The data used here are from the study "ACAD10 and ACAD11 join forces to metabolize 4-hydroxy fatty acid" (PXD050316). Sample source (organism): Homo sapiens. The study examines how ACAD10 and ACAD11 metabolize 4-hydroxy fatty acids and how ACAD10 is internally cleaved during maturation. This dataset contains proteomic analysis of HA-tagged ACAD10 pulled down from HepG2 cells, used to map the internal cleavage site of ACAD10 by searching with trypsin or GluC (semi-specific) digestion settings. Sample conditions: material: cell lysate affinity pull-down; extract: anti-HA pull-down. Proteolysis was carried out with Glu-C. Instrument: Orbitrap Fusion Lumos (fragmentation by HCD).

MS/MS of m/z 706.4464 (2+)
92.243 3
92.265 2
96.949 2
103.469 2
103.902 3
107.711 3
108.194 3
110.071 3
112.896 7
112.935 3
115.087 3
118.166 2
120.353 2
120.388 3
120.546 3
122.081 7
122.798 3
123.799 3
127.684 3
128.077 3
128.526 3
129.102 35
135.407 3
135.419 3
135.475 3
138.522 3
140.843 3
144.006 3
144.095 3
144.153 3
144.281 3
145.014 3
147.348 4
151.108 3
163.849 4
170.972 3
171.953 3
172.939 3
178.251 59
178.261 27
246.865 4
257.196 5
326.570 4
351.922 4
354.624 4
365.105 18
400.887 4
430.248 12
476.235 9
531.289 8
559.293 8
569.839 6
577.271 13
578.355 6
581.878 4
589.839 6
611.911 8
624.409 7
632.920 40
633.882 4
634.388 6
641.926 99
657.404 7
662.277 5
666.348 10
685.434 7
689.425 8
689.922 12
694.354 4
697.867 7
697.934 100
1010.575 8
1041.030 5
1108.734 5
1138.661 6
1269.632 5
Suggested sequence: KKKQLVRQVRE [good]
Modifications: none
Formula: C61H114N22O16
Precursor neutral mass: 1410.878 Da
Residues the ladder does not order: K3-R7, Q8-V9
Peak assignments: 257.196 = b2; 531.289 = y4; 569.839 = y9-NH3++; 578.355 = y9++; 624.409 = b10-NH3++; 632.920 = b10++; 633.882 = y10-NH3++; 697.934 = prec-NH3++; 1010.575 = y8-NH3; 1108.734 = b9; 1138.661 = y9-NH3